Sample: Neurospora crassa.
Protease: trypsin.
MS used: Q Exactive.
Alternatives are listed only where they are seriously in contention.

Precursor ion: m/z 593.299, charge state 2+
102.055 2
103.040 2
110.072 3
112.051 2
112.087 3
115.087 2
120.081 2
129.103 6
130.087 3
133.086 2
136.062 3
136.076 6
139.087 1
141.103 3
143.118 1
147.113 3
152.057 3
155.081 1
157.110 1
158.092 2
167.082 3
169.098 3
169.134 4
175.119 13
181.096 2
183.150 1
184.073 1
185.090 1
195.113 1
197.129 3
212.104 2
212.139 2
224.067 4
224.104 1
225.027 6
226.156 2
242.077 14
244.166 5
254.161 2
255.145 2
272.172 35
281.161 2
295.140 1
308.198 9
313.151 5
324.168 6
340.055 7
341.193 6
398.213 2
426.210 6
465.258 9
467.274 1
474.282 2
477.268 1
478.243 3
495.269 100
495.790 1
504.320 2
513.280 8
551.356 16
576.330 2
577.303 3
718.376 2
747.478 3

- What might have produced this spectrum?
  S[Phospho]GDVPVPPIPK
Estimated probability: 0.99
Competing matches: none found

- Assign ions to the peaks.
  {"147.113": "y1+", "244.166": "y2+", "551.356": "y5+", "747.478": "y7+", "225.027": "b2+", "340.055": "b3+", "129.103": "y1-H2O+", "130.087": "y1-NH3+", "226.156": "y2-H2O+", "242.077": "b3-H3PO4+"}

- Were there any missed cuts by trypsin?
  Missed cleavages: none.

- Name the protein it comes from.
  Uncharacterized protein (NCU09370, V5IQW5), residues 110 to 120.